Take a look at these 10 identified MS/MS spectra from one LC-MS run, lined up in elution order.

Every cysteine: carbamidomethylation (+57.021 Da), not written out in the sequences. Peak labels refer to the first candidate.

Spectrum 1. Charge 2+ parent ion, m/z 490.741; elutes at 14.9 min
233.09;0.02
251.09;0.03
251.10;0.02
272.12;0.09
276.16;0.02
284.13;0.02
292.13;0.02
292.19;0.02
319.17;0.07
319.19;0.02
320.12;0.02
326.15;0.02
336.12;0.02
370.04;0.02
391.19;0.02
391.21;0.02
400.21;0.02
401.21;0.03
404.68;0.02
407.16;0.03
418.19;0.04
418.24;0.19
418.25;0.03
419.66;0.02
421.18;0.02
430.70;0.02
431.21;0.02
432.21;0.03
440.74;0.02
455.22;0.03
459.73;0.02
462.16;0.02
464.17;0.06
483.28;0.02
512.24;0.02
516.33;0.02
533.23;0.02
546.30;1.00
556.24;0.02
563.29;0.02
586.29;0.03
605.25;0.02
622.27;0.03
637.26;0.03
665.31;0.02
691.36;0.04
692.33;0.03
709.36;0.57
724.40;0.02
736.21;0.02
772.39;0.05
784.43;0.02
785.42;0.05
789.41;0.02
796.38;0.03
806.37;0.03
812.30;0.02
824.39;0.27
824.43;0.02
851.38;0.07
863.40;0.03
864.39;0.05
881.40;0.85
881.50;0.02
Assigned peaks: y6 at 546.30, y9 at 881.40, y7 at 709.36, y8 at 824.39, y4 at 418.24, b3 at 272.12, y3 at 319.17, y9-NH3 at 864.39, y7-NH3 at 692.33, y9-H2O at 863.40, y9-H2O++ at 432.21, y4-NH3 at 401.21, YGA internal at 292.13, YGAV internal at 391.19, GDY internal at 336.12
Proposed sequence: VGDYGAVSGR, near certain

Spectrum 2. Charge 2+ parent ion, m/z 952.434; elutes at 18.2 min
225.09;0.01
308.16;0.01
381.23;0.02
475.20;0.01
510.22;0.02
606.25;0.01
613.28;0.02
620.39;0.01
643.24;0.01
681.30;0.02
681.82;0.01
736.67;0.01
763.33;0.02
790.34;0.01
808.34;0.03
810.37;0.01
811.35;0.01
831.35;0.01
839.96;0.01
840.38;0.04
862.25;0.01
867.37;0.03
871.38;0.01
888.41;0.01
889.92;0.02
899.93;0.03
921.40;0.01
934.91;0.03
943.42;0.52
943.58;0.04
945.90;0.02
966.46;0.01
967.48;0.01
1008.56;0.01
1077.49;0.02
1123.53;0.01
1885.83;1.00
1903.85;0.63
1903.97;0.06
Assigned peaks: p-H2O++ at 943.42, b8-NH3 at 867.37, y3 at 381.23, y12++ at 681.30, y10 at 1077.49, y14++ at 790.34, y16++ at 888.41, b9-NH3 at 966.46, b7-NH3 at 810.37, y8 at 921.40, b3-NH3 at 308.16
Proposed sequence: QPVMSHFGVHCGADHPK, very likely

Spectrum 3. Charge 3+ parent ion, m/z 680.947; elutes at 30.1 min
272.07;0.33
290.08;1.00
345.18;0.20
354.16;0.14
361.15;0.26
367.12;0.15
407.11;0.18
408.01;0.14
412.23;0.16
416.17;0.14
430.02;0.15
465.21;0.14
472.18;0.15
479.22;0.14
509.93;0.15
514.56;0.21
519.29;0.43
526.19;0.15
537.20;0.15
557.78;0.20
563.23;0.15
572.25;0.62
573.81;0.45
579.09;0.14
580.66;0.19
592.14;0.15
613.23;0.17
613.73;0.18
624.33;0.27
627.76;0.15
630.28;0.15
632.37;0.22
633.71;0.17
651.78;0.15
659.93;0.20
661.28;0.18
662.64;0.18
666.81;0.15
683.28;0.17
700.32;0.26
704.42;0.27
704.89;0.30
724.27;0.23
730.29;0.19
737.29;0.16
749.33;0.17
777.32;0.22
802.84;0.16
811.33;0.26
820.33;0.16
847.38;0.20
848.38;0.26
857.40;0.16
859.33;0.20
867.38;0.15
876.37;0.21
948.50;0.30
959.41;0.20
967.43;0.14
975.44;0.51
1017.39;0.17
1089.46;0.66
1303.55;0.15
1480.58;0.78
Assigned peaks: b2 at 290.08, y12 at 1480.58, y5 at 572.25, y8 at 975.44, b2-H2O at 272.07, CLS internal at 361.15, y14-NH3++ at 811.33, y6 at 700.32, y15++ at 876.37, y7 at 847.38, y6-NH3 at 683.28, y4 at 412.23, b4-H2O at 472.18, y11-NH3 at 1303.55, y15-H2O++ at 867.38, y11-H2O++ at 651.78
Proposed sequence: ECLSACETDQFQCAHGK, very likely

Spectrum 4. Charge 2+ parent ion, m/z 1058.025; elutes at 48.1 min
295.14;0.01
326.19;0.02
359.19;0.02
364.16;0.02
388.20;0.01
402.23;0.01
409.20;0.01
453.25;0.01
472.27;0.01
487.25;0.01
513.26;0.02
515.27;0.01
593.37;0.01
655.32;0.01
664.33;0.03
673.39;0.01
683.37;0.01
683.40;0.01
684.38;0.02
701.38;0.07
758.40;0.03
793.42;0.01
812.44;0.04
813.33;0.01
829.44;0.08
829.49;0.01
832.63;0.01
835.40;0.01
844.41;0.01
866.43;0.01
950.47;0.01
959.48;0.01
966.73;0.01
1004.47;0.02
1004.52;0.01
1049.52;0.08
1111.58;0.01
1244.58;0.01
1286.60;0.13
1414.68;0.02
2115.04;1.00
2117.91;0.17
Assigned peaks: p at 2115.04, y13 at 1286.60, b10 at 829.44, p-NH3++ at 1049.52, b8 at 701.38, y6 at 664.33, b9 at 758.40, y10 at 1004.47, y15 at 1414.68, b4 at 359.19, b6-H2O at 513.26, b13 at 1111.58, b8-H2O at 683.37, a8 at 673.39
Proposed sequence: LSSAATGLGAPANGPADAGPYTR, very likely

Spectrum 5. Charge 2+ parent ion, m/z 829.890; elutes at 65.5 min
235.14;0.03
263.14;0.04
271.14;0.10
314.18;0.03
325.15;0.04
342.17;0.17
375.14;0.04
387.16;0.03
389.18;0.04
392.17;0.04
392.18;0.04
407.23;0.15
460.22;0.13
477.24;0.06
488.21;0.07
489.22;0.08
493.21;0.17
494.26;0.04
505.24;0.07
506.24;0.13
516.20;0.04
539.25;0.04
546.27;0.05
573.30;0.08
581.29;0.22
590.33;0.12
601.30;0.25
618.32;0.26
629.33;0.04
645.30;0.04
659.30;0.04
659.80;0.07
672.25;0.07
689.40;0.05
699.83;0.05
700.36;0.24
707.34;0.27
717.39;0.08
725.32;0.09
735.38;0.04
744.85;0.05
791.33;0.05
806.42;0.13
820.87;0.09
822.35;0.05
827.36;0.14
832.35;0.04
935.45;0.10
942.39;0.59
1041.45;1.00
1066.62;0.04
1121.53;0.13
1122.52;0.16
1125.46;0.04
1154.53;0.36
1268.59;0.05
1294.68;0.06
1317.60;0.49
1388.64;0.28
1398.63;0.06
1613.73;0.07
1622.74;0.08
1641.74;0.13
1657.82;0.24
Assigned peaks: y9 at 1041.45, y8 at 942.39, y11 at 1317.60, y10 at 1154.53, y12 at 1388.64, b6 at 618.32, b6-NH3 at 601.30, b7-NH3 at 700.36, y5 at 581.29, b4 at 342.17, y3 at 407.23, y7 at 827.36, a6 at 590.33, b3 at 271.14, p-H2O++ at 820.87, b7 at 717.39, b5 at 505.24, b5-NH3 at 488.21, y11++ 13C at 659.80, a5 at 477.24, a7 at 689.40, y11++ at 659.30, y4 at 494.26, b4-NH3 at 325.15, a4 at 314.18
Proposed sequence: GNVAYLVDDMSSPYK, near certain

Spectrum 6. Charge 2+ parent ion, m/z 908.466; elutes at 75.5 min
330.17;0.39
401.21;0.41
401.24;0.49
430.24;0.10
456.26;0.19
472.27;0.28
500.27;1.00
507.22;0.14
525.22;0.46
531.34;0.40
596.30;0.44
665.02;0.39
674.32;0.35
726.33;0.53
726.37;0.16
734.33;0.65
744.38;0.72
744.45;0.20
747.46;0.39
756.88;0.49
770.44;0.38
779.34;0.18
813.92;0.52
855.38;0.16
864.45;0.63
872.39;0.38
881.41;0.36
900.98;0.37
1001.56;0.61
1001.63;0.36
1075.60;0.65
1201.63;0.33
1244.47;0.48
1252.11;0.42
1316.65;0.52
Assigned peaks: b5 at 500.27, y18-NH3++ at 864.45, y11 at 1001.56, b7-H2O at 726.33, y17-NH3++ at 813.92, y14 at 1316.65, y16-H2O++ at 756.88, b4 at 401.21, y5 at 531.34, b9 at 872.39, y13 at 1201.63, a5 at 472.27, y8 at 744.45
Proposed sequence: ATLDVDEAGAEAAAATVIK, very likely

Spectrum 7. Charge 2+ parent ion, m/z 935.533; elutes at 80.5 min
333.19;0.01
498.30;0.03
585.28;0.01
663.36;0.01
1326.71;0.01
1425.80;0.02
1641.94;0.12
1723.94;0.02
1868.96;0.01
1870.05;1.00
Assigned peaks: p at 1870.05, y15 at 1641.94, b4 at 498.30, b16 at 1723.94, b13++ at 663.36, y2 at 333.19
Proposed sequence: LDLRPPPPGPLGDVLWK, very likely

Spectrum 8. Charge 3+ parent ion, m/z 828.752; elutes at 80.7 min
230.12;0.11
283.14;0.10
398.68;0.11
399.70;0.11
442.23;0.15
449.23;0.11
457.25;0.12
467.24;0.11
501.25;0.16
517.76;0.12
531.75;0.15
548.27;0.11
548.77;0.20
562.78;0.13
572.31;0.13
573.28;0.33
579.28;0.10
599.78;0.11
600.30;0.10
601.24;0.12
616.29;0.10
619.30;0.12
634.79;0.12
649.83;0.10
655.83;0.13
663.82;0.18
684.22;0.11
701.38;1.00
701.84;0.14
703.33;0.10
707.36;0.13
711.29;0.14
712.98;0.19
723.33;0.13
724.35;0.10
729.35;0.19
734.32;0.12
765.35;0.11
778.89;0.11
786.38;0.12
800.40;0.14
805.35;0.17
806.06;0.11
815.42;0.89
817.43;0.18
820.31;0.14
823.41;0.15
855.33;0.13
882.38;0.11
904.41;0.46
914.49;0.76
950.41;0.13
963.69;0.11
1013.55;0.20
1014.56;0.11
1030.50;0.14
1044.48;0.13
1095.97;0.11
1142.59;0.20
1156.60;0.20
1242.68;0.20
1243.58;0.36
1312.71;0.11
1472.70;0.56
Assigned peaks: y7 at 701.38, y8 at 815.42, y9 at 914.49, b11 at 1243.58, y11 at 1142.59, EVVN internal at 442.23, y9-NH3++ at 449.23, y13 at 1312.71, y8-NH3++ at 399.70, b6 at 724.35, a2 at 283.14
Proposed sequence: YFKPGMSFDVAVEVVNPDGTLAK, very likely

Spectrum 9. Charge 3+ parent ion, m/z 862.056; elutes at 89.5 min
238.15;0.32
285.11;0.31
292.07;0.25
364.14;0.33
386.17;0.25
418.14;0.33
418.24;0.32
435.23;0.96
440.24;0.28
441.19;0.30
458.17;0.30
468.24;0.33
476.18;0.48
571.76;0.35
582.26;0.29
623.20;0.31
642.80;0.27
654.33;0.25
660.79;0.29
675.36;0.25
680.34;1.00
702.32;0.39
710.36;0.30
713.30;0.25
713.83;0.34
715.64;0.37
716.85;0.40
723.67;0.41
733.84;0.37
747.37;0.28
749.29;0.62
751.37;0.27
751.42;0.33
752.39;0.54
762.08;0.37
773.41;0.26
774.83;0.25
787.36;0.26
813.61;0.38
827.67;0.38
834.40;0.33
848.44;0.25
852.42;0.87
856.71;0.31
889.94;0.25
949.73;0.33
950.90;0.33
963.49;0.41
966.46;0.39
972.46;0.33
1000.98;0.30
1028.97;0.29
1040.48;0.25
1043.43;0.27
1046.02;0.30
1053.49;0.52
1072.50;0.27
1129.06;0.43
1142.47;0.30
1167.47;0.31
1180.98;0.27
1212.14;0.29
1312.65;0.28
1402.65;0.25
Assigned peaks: y6 at 680.34, y3 at 435.23, y8 at 852.42, y10 at 1053.49, b5 at 476.18, y9 at 966.46, y8-H2O at 834.40, y18-H2O++ at 972.46, b5-H2O at 458.17, b11 at 1142.47, y7 at 751.37, b13 at 1402.65
Proposed sequence: DGM[+15.9949]GVFYDAGLLFESNTASGTPYR, very likely

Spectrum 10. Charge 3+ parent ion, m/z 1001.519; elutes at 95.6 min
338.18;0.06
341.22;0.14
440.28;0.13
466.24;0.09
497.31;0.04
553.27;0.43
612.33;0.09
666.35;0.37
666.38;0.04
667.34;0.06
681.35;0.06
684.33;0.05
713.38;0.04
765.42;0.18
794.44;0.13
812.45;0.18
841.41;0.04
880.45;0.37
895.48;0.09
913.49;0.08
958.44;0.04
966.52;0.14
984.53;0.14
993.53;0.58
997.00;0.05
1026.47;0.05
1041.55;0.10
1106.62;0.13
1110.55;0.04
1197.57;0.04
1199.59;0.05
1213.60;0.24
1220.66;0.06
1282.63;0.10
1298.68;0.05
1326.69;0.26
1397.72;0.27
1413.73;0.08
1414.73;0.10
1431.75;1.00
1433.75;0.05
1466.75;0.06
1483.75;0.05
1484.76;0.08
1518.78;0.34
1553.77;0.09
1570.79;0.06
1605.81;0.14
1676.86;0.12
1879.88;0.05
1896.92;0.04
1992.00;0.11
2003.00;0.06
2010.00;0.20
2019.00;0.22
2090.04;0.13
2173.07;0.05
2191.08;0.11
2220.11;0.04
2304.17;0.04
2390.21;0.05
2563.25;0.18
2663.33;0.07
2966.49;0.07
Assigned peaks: y12 at 1431.75, y8 at 993.53, y4 at 553.27, y7 at 880.45, y5 at 666.35, y13 at 1518.78, y6 at 765.42, b9 at 812.45, b11-H2O at 966.52, b11 at 984.53, y14 at 1605.81, b4 at 341.22, b5 at 440.28, y9 at 1106.62, b9-H2O at 794.44, y15 at 1676.86, b22-NH3 at 1992.00, y12-NH3 at 1414.73, b12 at 1041.55, b7 at 612.33, b18-NH3 at 1553.77, y3 at 466.24, y12-H2O at 1413.73, b10 at 913.49, b18 at 1570.79, b8-H2O at 681.35, y2 at 338.18, y10 at 1220.66, b17-NH3 at 1466.75, PNNILD internal at 667.34, y21-NH3 at 2173.07, y23 at 2390.21, b24-NH3 at 2220.11, b6 at 497.31
Proposed sequence: VVAAVGDSLTAGNGIASSPNNILDVLSQYR at M+1, very likely

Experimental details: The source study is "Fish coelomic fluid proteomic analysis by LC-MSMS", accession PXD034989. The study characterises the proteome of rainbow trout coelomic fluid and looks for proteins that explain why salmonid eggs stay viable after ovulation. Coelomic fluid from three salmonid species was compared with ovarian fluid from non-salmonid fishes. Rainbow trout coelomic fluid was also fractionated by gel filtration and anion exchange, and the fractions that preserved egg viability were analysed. Proteins were cut into peptides with trypsin. The instrument in this experiment was timsTOF Pro.